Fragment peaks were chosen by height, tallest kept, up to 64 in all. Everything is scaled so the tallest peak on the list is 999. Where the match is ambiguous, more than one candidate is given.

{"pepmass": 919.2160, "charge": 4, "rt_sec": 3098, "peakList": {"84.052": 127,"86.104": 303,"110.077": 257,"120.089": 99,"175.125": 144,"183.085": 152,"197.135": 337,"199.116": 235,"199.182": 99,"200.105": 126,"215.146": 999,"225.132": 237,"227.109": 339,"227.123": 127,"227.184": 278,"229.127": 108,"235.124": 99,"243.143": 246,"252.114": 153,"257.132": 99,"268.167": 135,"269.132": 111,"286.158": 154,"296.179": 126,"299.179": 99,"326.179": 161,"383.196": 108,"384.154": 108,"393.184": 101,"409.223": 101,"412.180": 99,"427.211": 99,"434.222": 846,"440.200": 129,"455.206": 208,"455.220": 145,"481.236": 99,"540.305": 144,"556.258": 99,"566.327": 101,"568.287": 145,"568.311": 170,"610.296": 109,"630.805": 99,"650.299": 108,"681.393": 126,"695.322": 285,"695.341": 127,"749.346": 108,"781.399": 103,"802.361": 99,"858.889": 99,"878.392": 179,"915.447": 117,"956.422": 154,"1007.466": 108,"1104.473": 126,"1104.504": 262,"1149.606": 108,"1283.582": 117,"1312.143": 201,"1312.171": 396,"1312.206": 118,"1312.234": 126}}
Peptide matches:
#1 ELAQGITSNHPEVELIILLVDERPEEVTDMQR: 0.90
Molecular formula: C158H261N43O55S
Error: -8.7 ppm
Share of listed intensity explained: 47%
Cleavages seen: 15 of 31
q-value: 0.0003
From protein: Transcription termination factor Rho (rho, P56466)
Precursor neutral mass: 3672.835 Da
Residues whose order the peaks leave open: E1-L2, A3-H10, P11-V13, E14-I17, V20-D21, T28-D29, M30-Q31
Marked peaks: y1 +R (175.125), y3 +MQ (434.222), y5 +TD (650.299), y6 +V (749.346), y7 +E (878.392), y8 +E (1007.466), y9 +P (1104.504), y10 2+ +R (630.805), y11 2+ +E (695.322), y13 2+ +VD (802.361), y14 2+ +L (858.889), y15 2+ +L (915.447), y19 2+ (1149.606), y22 2+ +PEV (1312.171), b2 +EL (243.143), y2-NH3 (286.158), b2-H2O (225.132), b5-H2O (481.236), a2 (215.146), internal AQ (200.105), internal NH (252.114), internal PEVE (455.220), internal PEEVT (556.258), internal PEVELI (681.393)

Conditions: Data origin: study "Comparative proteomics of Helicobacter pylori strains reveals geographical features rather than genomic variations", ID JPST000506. Protease for the digest: trypsin.